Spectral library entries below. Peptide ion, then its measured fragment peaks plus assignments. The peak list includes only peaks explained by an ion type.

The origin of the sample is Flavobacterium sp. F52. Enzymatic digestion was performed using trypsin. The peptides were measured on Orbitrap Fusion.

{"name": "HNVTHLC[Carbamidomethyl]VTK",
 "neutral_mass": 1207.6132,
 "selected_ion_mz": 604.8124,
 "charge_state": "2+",
 "ms2": [[351.17,26,"b_3"],[429.73,30,"y_7^2+"],[431.70,65,"b_7^2+"],[434.21,26,"b_4-H2O"],[452.22,29,"b_4"],[481.23,39,"b_8^2+"],[595.81,100,"prec-H2O^2+"],[596.30,80,"prec-NH3^2+"],[620.34,40,"y_5"],[757.40,23,"y_6"],[858.45,73,"y_7"],[862.38,21,"b_7"],[957.51,68,"y_8"],[1071.56,55,"y_9"]]}
Confidence in the match: 99%